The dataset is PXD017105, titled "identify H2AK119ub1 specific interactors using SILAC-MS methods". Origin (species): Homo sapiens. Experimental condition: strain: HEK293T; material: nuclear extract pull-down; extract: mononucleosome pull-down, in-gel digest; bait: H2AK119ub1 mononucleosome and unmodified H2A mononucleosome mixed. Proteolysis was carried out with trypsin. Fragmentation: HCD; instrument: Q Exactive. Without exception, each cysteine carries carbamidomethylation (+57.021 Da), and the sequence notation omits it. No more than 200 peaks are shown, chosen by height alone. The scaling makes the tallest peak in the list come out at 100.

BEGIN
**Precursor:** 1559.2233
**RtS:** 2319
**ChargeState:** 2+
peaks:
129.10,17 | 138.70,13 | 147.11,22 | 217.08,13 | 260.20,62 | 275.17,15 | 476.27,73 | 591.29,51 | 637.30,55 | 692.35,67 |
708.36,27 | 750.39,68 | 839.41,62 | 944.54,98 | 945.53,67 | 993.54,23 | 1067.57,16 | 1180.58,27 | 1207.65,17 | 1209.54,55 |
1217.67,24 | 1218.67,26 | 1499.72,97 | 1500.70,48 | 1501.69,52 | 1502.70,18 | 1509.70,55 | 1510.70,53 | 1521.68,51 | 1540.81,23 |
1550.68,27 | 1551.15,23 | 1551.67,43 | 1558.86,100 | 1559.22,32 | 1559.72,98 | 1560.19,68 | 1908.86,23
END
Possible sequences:
1) NKEQHLSENEPVDTNSDNNLFTDTDLK (high)
Mods: none | Molecular formula: C129H201N37O53 | Calculated monoisotopic mass: 3116.4170 Da | Precursor mass error: +4.8 ppm | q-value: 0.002 | From protein: Nibrin (NBN, O60934) | Residues: 503-529 | Protein's organism: Homo sapiens | Neutral mass: 3116.432 Da | Order not shown by the fragments: N1-H5, S7-E10, P11-D17, N18-L20, T24-D25
Matched peaks:
1559.72	p++ isotope
476.27	y(4)+
750.39	b(6)+
692.35	y(6)+
260.20	y(2)+
839.41	y(7)+
1209.54	b(10)+
637.30	b(5)+
591.29	y(5)+
1559.22	p++
1180.58	y(10)+
1550.68	p-NH3++
1908.86	y(17)+
147.11	y(1)+
129.10	y(1)-H2O+
217.08	SE internal